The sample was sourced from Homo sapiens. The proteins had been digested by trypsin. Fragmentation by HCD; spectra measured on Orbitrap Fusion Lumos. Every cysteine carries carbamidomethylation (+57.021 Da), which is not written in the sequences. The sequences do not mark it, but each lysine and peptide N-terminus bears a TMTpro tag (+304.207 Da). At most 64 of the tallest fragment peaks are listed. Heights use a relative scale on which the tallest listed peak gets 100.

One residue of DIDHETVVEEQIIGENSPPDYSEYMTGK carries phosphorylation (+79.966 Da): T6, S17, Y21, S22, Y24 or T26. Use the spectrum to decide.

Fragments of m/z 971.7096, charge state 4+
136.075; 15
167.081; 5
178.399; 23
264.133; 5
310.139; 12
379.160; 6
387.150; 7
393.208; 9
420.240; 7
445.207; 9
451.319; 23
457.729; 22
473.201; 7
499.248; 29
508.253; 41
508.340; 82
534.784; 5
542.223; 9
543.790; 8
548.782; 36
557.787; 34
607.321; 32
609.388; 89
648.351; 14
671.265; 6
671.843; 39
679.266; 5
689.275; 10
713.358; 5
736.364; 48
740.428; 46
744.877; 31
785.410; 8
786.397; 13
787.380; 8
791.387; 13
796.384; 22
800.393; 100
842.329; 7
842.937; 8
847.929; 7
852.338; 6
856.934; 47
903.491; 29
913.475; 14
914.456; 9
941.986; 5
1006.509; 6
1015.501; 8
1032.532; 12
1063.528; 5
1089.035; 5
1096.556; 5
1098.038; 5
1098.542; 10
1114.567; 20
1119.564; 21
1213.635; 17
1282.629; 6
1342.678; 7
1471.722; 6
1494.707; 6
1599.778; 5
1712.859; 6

It sits on S17: DIDHETVVEEQIIGENS[Phospho]PPDYSEYMTGK. The site that agrees with y11^2 at 796.384, y8 at 1282.629 and y10 at 1494.707 is S17 and not Y21. A fit to y11^2 at 796.384, y7 at 1119.564 and y10 at 1494.707 is obtained with S17 and not with S22. Looking at y11^2 at 796.384, y5 at 903.491 and y7 at 1119.564, the match is with S17, not with Y24.

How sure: secure
What each peak is: 800.393: b11^2 | 609.388: y3 | 508.340: y2 | 736.364: b10^2 | 856.934: b12^2 | 740.428: y4 | 508.253: b6^2 | 671.843: b9^2 | 548.782: b7-H2O^2 | 557.787: b7^2 | 607.321: b8^2 | 903.491: y5 | 499.248: b6-H2O^2 | 451.319: y1 | 796.384: y11^2 | 457.729: b5^2 | 1119.564: y7 | 1114.567: b7 | 1213.635: b8 | 136.075: imm Y | 648.351: b3 | 913.475: b13^2 | 791.387: b11-H2O^2 | 310.139: internal-PPD | 1032.532: y6 | 689.275: internal-PPDYSE | 1098.542: b17-H3PO4^2 iso1 | 393.208: b4^2 | 914.456: b5 | 787.380: y11-H2O^2 | 1015.501: b6 | 785.410: b4 | 1342.678: b9 | 847.929: b12-H2O^2 | 387.150: internal-EEQ | 473.201: internal-PPDY | 420.240: b1 | 1494.707: y10 | 1006.509: b15^2 | 1712.859: b12 | 1471.722: b10 | 1282.629: y8 | 1599.778: b11 | 1096.556: b7-H2O | 1063.528: b16^2 | 941.986: b14^2 | 1098.038: b17-H3PO4^2